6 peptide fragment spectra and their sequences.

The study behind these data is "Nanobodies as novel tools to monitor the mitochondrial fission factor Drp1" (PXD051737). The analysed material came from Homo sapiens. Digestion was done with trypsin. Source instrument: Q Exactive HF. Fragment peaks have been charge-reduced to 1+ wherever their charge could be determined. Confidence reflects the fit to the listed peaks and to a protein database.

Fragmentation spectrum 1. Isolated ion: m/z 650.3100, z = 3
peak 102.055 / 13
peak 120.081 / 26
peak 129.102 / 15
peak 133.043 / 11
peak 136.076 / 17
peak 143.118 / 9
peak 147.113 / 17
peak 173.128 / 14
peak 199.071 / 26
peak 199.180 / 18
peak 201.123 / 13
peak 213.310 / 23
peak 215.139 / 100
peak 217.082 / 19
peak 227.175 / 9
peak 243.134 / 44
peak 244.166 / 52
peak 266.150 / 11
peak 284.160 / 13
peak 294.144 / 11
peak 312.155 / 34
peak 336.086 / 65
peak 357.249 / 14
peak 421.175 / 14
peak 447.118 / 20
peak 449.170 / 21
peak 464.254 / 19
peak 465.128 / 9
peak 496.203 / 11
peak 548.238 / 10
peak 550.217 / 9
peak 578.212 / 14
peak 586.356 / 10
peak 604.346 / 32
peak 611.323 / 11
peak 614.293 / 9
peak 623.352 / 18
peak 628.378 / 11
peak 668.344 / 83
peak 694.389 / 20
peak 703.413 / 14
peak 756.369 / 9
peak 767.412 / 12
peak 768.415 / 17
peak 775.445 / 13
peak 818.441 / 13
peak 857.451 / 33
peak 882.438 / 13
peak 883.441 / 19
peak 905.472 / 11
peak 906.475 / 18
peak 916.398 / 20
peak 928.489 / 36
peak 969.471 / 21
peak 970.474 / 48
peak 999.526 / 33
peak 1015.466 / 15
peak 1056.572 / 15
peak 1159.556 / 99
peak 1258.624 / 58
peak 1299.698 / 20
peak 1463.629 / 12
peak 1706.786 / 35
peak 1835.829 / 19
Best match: IEGDM[+31.9898]IVC[+57.0215]AAYAHELPK [85%]
Fragment matches:
peak 102.055 / 13 <immonium E>
peak 120.081 / 26 <n/a>
peak 129.102 / 15 <y1-H2O>
peak 133.043 / 11 <immonium C(cam)>
peak 136.076 / 17 <immonium Y>
peak 143.118 / 9 <n/a>
peak 147.113 / 17 <y1>
peak 173.128 / 14 <n/a>
peak 199.071 / 26 <n/a>
peak 199.180 / 18 <n/a>
peak 201.123 / 13 <n/a>
peak 213.310 / 23 <n/a>
peak 215.139 / 100 <a2>
peak 217.082 / 19 <n/a>
peak 227.175 / 9 <n/a>
peak 243.134 / 44 <b2>
peak 244.166 / 52 <y2>
peak 266.150 / 11 <n/a>
peak 284.160 / 13 <n/a>
peak 294.144 / 11 <n/a>
peak 312.155 / 34 <n/a>
peak 336.086 / 65 <internal-GDM[+31.9898]>
peak 357.249 / 14 <y3>
peak 421.175 / 14 <n/a>
peak 447.118 / 20 <n/a>
peak 449.170 / 21 <internal-GDM[+31.9898]I>
peak 464.254 / 19 <n/a>
peak 465.128 / 9 <internal-EGDM[+31.9898]>
peak 496.203 / 11 <n/a>
peak 548.238 / 10 <n/a>
peak 550.217 / 9 <a5>
peak 578.212 / 14 <b5>
peak 586.356 / 10 <n/a>
peak 604.346 / 32 <n/a>
peak 611.323 / 11 <n/a>
peak 614.293 / 9 <n/a>
peak 623.352 / 18 <y5>
peak 628.378 / 11 <n/a>
peak 668.344 / 83 <n/a>
peak 694.389 / 20 <y6>
peak 703.413 / 14 <n/a>
peak 756.369 / 9 <n/a>
peak 767.412 / 12 <n/a>
peak 768.415 / 17 <n/a>
peak 775.445 / 13 <n/a>
peak 818.441 / 13 <n/a>
peak 857.451 / 33 <y7>
peak 882.438 / 13 <n/a>
peak 883.441 / 19 <n/a>
peak 905.472 / 11 <n/a>
peak 906.475 / 18 <n/a>
peak 916.398 / 20 <n/a>
peak 928.489 / 36 <y8>
peak 969.471 / 21 <n/a>
peak 970.474 / 48 <n/a>
peak 999.526 / 33 <y9>
peak 1015.466 / 15 <n/a>
peak 1056.572 / 15 <n/a>
peak 1159.556 / 99 <y10>
peak 1258.624 / 58 <y11>
peak 1299.698 / 20 <n/a>
peak 1463.629 / 12 <b13>
peak 1706.786 / 35 <y15>
peak 1835.829 / 19 <y16>

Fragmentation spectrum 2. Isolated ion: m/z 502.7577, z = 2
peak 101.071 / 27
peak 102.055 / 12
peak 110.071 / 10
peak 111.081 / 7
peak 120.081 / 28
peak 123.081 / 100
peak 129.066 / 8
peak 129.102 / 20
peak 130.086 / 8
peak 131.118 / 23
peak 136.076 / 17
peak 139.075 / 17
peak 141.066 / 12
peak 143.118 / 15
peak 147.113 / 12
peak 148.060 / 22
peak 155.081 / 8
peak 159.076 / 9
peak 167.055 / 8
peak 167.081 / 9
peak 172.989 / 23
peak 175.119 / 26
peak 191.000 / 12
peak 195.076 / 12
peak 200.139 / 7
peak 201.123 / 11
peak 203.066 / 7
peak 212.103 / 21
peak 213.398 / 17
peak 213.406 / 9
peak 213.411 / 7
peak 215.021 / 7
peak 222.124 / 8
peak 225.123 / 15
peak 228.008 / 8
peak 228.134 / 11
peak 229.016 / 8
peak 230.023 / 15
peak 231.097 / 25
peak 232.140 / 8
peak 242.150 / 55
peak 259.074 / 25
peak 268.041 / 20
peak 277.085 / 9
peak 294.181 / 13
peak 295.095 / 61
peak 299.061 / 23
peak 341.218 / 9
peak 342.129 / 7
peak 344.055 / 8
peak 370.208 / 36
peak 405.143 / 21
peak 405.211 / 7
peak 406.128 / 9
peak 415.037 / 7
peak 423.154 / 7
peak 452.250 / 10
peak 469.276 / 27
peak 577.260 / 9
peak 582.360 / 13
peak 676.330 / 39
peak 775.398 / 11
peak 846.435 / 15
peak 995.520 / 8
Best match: LQQVLQM[+15.9949]E [99%]
Fragment matches:
peak 101.071 / 27 <immonium Q>
peak 102.055 / 12 <immonium E>
peak 110.071 / 10 <n/a>
peak 111.081 / 7 <n/a>
peak 120.081 / 28 <n/a>
peak 123.081 / 100 <n/a>
peak 129.066 / 8 <n/a>
peak 129.102 / 20 <n/a>
peak 130.086 / 8 <n/a>
peak 131.118 / 23 <n/a>
peak 136.076 / 17 <n/a>
peak 139.075 / 17 <n/a>
peak 141.066 / 12 <n/a>
peak 143.118 / 15 <n/a>
peak 147.113 / 12 <n/a>
peak 148.060 / 22 <y1>
peak 155.081 / 8 <n/a>
peak 159.076 / 9 <n/a>
peak 167.055 / 8 <n/a>
peak 167.081 / 9 <n/a>
peak 172.989 / 23 <n/a>
peak 175.119 / 26 <n/a>
peak 191.000 / 12 <n/a>
peak 195.076 / 12 <n/a>
peak 200.139 / 7 <n/a>
peak 201.123 / 11 <n/a>
peak 203.066 / 7 <n/a>
peak 212.103 / 21 <n/a>
peak 213.398 / 17 <n/a>
peak 213.406 / 9 <n/a>
peak 213.411 / 7 <n/a>
peak 215.021 / 7 <n/a>
peak 222.124 / 8 <n/a>
peak 225.123 / 15 <b2-NH3>
peak 228.008 / 8 <n/a>
peak 228.134 / 11 <n/a>
peak 229.016 / 8 <n/a>
peak 230.023 / 15 <n/a>
peak 231.097 / 25 <y2-CH4SO>
peak 232.140 / 8 <n/a>
peak 242.150 / 55 <b2>
peak 259.074 / 25 <n/a>
peak 268.041 / 20 <n/a>
peak 277.085 / 9 <y2-H2O>
peak 294.181 / 13 <n/a>
peak 295.095 / 61 <y2>
peak 299.061 / 23 <n/a>
peak 341.218 / 9 <internal-QVL>
peak 342.129 / 7 <n/a>
peak 344.055 / 8 <n/a>
peak 370.208 / 36 <b3>
peak 405.143 / 21 <y3-H2O>
peak 405.211 / 7 <n/a>
peak 406.128 / 9 <y3-NH3>
peak 415.037 / 7 <n/a>
peak 423.154 / 7 <y3>
peak 452.250 / 10 <b4-NH3>
peak 469.276 / 27 <b4>
peak 577.260 / 9 <n/a>
peak 582.360 / 13 <b5>
peak 676.330 / 39 <n/a>
peak 775.398 / 11 <n/a>
peak 846.435 / 15 <n/a>
peak 995.520 / 8 <n/a>

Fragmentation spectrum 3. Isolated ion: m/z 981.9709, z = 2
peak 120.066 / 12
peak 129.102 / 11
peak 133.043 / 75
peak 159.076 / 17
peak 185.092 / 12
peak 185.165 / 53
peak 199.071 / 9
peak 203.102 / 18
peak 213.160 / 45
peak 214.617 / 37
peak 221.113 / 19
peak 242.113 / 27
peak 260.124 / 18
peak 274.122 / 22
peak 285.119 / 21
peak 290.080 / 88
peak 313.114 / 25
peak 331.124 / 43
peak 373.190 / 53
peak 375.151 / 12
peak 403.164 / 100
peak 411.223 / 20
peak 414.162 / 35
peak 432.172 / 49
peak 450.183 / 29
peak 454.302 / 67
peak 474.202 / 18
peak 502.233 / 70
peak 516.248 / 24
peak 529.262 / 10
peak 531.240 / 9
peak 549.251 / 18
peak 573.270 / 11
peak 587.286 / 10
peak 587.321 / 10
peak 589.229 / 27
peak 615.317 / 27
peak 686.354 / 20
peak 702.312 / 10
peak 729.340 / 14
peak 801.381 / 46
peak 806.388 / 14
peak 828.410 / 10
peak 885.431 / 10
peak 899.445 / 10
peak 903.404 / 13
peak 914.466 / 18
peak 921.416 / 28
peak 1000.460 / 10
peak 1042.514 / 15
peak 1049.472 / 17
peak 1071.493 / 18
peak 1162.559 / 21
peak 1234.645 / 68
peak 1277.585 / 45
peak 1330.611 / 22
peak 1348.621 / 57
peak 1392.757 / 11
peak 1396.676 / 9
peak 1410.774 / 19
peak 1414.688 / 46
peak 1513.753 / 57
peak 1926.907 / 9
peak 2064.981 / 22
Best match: VLC[+57.0215]ELADLQDKEVGDGTT [99%]
Fragment matches:
peak 120.066 / 12 <y1>
peak 129.102 / 11 <n/a>
peak 133.043 / 75 <immonium C(cam)>
peak 159.076 / 17 <internal-GT>
peak 185.092 / 12 <n/a>
peak 185.165 / 53 <a2>
peak 199.071 / 9 <n/a>
peak 203.102 / 18 <y2-H2O>
peak 213.160 / 45 <b2>
peak 214.617 / 37 <n/a>
peak 221.113 / 19 <y2>
peak 242.113 / 27 <n/a>
peak 260.124 / 18 <y3-H2O>
peak 274.122 / 22 <internal-LC[+57.0215]>
peak 285.119 / 21 <n/a>
peak 290.080 / 88 <internal-C[+57.0215]E>
peak 313.114 / 25 <n/a>
peak 331.124 / 43 <internal-GDGT>
peak 373.190 / 53 <b3>
peak 375.151 / 12 <y4-H2O>
peak 403.164 / 100 <internal-LC[+57.0215]E>
peak 411.223 / 20 <n/a>
peak 414.162 / 35 <n/a>
peak 432.172 / 49 <y5-H2O>
peak 450.183 / 29 <y5>
peak 454.302 / 67 <n/a>
peak 474.202 / 18 <internal-C[+57.0215]ELA>
peak 502.233 / 70 <b4>
peak 516.248 / 24 <internal-LC[+57.0215]EL>
peak 529.262 / 10 <n/a>
peak 531.240 / 9 <y6-H2O>
peak 549.251 / 18 <y6>
peak 573.270 / 11 <y11-NH3^2>
peak 587.286 / 10 <n/a>
peak 587.321 / 10 <a5>
peak 589.229 / 27 <n/a>
peak 615.317 / 27 <b5>
peak 686.354 / 20 <b6>
peak 702.312 / 10 <n/a>
peak 729.340 / 14 <n/a>
peak 801.381 / 46 <b7>
peak 806.388 / 14 <y8>
peak 828.410 / 10 <n/a>
peak 885.431 / 10 <n/a>
peak 899.445 / 10 <n/a>
peak 903.404 / 13 <y9-H2O>
peak 914.466 / 18 <b8>
peak 921.416 / 28 <y9>
peak 1000.460 / 10 <n/a>
peak 1042.514 / 15 <b9>
peak 1049.472 / 17 <y10>
peak 1071.493 / 18 <n/a>
peak 1162.559 / 21 <y11>
peak 1234.645 / 68 <n/a>
peak 1277.585 / 45 <y12>
peak 1330.611 / 22 <y13-H2O>
peak 1348.621 / 57 <y13>
peak 1392.757 / 11 <n/a>
peak 1396.676 / 9 <b12-H2O>
peak 1410.774 / 19 <n/a>
peak 1414.688 / 46 <b12>
peak 1513.753 / 57 <b13>
peak 1926.907 / 9 <n/a>
peak 2064.981 / 22 <n/a>

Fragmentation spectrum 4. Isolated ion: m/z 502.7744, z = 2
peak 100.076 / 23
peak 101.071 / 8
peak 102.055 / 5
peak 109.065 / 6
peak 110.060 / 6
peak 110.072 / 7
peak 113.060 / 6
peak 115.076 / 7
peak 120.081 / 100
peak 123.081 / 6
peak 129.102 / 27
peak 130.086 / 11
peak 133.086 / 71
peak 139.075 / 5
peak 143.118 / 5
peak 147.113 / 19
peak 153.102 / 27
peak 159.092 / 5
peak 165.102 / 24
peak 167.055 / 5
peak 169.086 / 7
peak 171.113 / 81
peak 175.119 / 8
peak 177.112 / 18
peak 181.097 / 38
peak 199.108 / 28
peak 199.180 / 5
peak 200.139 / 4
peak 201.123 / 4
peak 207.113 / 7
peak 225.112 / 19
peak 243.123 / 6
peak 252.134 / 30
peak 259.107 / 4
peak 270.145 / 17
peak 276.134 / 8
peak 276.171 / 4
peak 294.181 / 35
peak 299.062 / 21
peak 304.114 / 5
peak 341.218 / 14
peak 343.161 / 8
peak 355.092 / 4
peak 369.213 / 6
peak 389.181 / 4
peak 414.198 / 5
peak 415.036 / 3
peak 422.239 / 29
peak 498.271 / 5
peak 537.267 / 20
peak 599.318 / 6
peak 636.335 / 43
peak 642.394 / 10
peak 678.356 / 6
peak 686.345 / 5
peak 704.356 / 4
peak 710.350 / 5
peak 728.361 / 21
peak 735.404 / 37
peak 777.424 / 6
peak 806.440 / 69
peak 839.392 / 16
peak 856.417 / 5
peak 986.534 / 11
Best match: [+26.0157]-ATAVVDGAFK [85%]
Fragment matches:
peak 100.076 / 23 <n/a>
peak 101.071 / 8 <n/a>
peak 102.055 / 5 <n/a>
peak 109.065 / 6 <n/a>
peak 110.060 / 6 <n/a>
peak 110.072 / 7 <n/a>
peak 113.060 / 6 <n/a>
peak 115.076 / 7 <n/a>
peak 120.081 / 100 <immonium F>
peak 123.081 / 6 <n/a>
peak 129.102 / 27 <y1-H2O>
peak 130.086 / 11 <y1-NH3>
peak 133.086 / 71 <n/a>
peak 139.075 / 5 <n/a>
peak 143.118 / 5 <n/a>
peak 147.113 / 19 <y1>
peak 153.102 / 27 <n/a>
peak 159.092 / 5 <n/a>
peak 165.102 / 24 <n/a>
peak 167.055 / 5 <n/a>
peak 169.086 / 7 <n/a>
peak 171.113 / 81 <a2>
peak 175.119 / 8 <n/a>
peak 177.112 / 18 <n/a>
peak 181.097 / 38 <b2-H2O>
peak 199.108 / 28 <b2>
peak 199.180 / 5 <n/a>
peak 200.139 / 4 <n/a>
peak 201.123 / 4 <n/a>
peak 207.113 / 7 <n/a>
peak 225.112 / 19 <n/a>
peak 243.123 / 6 <n/a>
peak 252.134 / 30 <b3-H2O>
peak 259.107 / 4 <n/a>
peak 270.145 / 17 <b3>
peak 276.134 / 8 <internal-GAF>
peak 276.171 / 4 <y2-H2O>
peak 294.181 / 35 <y2>
peak 299.062 / 21 <n/a>
peak 304.114 / 5 <n/a>
peak 341.218 / 14 <a4>
peak 343.161 / 8 <internal-VDGA>
peak 355.092 / 4 <n/a>
peak 369.213 / 6 <b4>
peak 389.181 / 4 <n/a>
peak 414.198 / 5 <n/a>
peak 415.036 / 3 <n/a>
peak 422.239 / 29 <y4>
peak 498.271 / 5 <n/a>
peak 537.267 / 20 <y5>
peak 599.318 / 6 <n/a>
peak 636.335 / 43 <y6>
peak 642.394 / 10 <n/a>
peak 678.356 / 6 <n/a>
peak 686.345 / 5 <n/a>
peak 704.356 / 4 <n/a>
peak 710.350 / 5 <n/a>
peak 728.361 / 21 <n/a>
peak 735.404 / 37 <y7>
peak 777.424 / 6 <n/a>
peak 806.440 / 69 <y8>
peak 839.392 / 16 <n/a>
peak 856.417 / 5 <n/a>
peak 986.534 / 11 <n/a>

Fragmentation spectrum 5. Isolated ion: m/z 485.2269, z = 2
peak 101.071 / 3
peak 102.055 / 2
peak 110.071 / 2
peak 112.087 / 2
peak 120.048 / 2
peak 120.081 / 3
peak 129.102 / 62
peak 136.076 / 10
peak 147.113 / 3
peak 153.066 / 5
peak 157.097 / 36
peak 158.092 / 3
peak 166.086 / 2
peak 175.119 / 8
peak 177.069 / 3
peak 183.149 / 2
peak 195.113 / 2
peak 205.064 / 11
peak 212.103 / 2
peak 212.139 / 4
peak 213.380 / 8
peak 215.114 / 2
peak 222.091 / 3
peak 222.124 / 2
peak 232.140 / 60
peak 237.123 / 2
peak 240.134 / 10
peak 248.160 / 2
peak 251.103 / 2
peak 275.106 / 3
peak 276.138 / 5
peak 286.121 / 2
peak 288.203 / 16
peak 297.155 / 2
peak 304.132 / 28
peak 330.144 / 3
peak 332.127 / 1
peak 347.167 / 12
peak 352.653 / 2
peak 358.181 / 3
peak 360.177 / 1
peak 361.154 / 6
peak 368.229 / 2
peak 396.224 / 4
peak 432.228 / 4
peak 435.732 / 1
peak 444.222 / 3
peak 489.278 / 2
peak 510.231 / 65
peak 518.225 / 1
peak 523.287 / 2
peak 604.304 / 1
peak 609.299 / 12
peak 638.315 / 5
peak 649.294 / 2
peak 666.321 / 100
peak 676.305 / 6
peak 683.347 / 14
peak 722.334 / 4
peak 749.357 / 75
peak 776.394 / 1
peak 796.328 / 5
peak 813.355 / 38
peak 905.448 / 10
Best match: GVM[+15.9949]GVYDGR [99%]
Fragment matches:
peak 101.071 / 3 <n/a>
peak 102.055 / 2 <n/a>
peak 110.071 / 2 <n/a>
peak 112.087 / 2 <immonium R-NH3>
peak 120.048 / 2 <n/a>
peak 120.081 / 3 <n/a>
peak 129.102 / 62 <a2>
peak 136.076 / 10 <immonium Y>
peak 147.113 / 3 <n/a>
peak 153.066 / 5 <n/a>
peak 157.097 / 36 <b2>
peak 158.092 / 3 <y1-NH3>
peak 166.086 / 2 <n/a>
peak 175.119 / 8 <y1>
peak 177.069 / 3 <internal-M[+15.9949]G-CO>
peak 183.149 / 2 <n/a>
peak 195.113 / 2 <n/a>
peak 205.064 / 11 <internal-M[+15.9949]G>
peak 212.103 / 2 <n/a>
peak 212.139 / 4 <n/a>
peak 213.380 / 8 <n/a>
peak 215.114 / 2 <y2-NH3>
peak 222.091 / 3 <n/a>
peak 222.124 / 2 <n/a>
peak 232.140 / 60 <y2>
peak 237.123 / 2 <n/a>
peak 240.134 / 10 <b3-CH4SO>
peak 248.160 / 2 <n/a>
peak 251.103 / 2 <n/a>
peak 275.106 / 3 <n/a>
peak 276.138 / 5 <a3>
peak 286.121 / 2 <b3-H2O>
peak 288.203 / 16 <n/a>
peak 297.155 / 2 <b4-CH4SO>
peak 304.132 / 28 <b3>
peak 330.144 / 3 <y3-NH3>
peak 332.127 / 1 <n/a>
peak 347.167 / 12 <y3>
peak 352.653 / 2 <n/a>
peak 358.181 / 3 <n/a>
peak 360.177 / 1 <n/a>
peak 361.154 / 6 <b4>
peak 368.229 / 2 <n/a>
peak 396.224 / 4 <b5-CH4SO>
peak 432.228 / 4 <n/a>
peak 435.732 / 1 <n/a>
peak 444.222 / 3 <n/a>
peak 489.278 / 2 <n/a>
peak 510.231 / 65 <y4>
peak 518.225 / 1 <n/a>
peak 523.287 / 2 <n/a>
peak 604.304 / 1 <n/a>
peak 609.299 / 12 <y5>
peak 638.315 / 5 <n/a>
peak 649.294 / 2 <y6-NH3>
peak 666.321 / 100 <y6>
peak 676.305 / 6 <n/a>
peak 683.347 / 14 <n/a>
peak 722.334 / 4 <n/a>
peak 749.357 / 75 <y7-CH4SO>
peak 776.394 / 1 <n/a>
peak 796.328 / 5 <y7-NH3>
peak 813.355 / 38 <y7>
peak 905.448 / 10 <n/a>

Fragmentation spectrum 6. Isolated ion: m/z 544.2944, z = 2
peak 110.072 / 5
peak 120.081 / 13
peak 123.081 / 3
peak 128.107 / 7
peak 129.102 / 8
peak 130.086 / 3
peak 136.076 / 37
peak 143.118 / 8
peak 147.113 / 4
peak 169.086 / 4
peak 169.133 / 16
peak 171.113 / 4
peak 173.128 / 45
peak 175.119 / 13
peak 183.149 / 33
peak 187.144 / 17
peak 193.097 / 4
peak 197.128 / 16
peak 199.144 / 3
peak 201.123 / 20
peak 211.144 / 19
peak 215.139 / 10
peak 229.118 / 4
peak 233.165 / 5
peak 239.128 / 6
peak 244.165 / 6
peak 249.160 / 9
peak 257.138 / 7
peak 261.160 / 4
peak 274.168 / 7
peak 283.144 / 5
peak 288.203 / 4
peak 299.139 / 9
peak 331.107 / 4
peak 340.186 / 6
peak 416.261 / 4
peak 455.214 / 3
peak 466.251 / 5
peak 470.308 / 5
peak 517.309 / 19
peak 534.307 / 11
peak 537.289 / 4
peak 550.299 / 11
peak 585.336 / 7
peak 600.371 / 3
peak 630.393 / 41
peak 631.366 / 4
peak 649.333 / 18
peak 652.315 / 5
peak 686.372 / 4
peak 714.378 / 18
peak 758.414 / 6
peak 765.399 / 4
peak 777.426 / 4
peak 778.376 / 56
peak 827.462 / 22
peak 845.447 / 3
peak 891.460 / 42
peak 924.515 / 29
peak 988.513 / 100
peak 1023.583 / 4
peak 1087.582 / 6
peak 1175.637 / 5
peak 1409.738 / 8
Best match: VPLQ[+0.9840]DLM[+15.9949]VR [99%]
Fragment matches:
peak 110.072 / 5 <n/a>
peak 120.081 / 13 <n/a>
peak 123.081 / 3 <n/a>
peak 128.107 / 7 <n/a>
peak 129.102 / 8 <n/a>
peak 130.086 / 3 <n/a>
peak 136.076 / 37 <n/a>
peak 143.118 / 8 <n/a>
peak 147.113 / 4 <n/a>
peak 169.086 / 4 <n/a>
peak 169.133 / 16 <a2>
peak 171.113 / 4 <n/a>
peak 173.128 / 45 <n/a>
peak 175.119 / 13 <y1>
peak 183.149 / 33 <n/a>
peak 187.144 / 17 <n/a>
peak 193.097 / 4 <n/a>
peak 197.128 / 16 <b2>
peak 199.144 / 3 <n/a>
peak 201.123 / 20 <n/a>
peak 211.144 / 19 <n/a>
peak 215.139 / 10 <n/a>
peak 229.118 / 4 <n/a>
peak 233.165 / 5 <n/a>
peak 239.128 / 6 <n/a>
peak 244.165 / 6 <n/a>
peak 249.160 / 9 <n/a>
peak 257.138 / 7 <n/a>
peak 261.160 / 4 <n/a>
peak 274.168 / 7 <n/a>
peak 283.144 / 5 <n/a>
peak 288.203 / 4 <n/a>
peak 299.139 / 9 <n/a>
peak 331.107 / 4 <n/a>
peak 340.186 / 6 <internal-PLQ[+0.9840]>
peak 416.261 / 4 <n/a>
peak 455.214 / 3 <internal-PLQ[+0.9840]D>
peak 466.251 / 5 <n/a>
peak 470.308 / 5 <y4-CH4SO>
peak 517.309 / 19 <n/a>
peak 534.307 / 11 <y4>
peak 537.289 / 4 <n/a>
peak 550.299 / 11 <n/a>
peak 585.336 / 7 <y5-CH4SO>
peak 600.371 / 3 <n/a>
peak 630.393 / 41 <n/a>
peak 631.366 / 4 <n/a>
peak 649.333 / 18 <y5>
peak 652.315 / 5 <n/a>
peak 686.372 / 4 <n/a>
peak 714.378 / 18 <y6-CH4SO>
peak 758.414 / 6 <n/a>
peak 765.399 / 4 <n/a>
peak 777.426 / 4 <n/a>
peak 778.376 / 56 <y6>
peak 827.462 / 22 <y7-CH4SO>
peak 845.447 / 3 <n/a>
peak 891.460 / 42 <y7>
peak 924.515 / 29 <y8-CH4SO>
peak 988.513 / 100 <y8>
peak 1023.583 / 4 <n/a>
peak 1087.582 / 6 <precursor>
peak 1175.637 / 5 <n/a>
peak 1409.738 / 8 <n/a>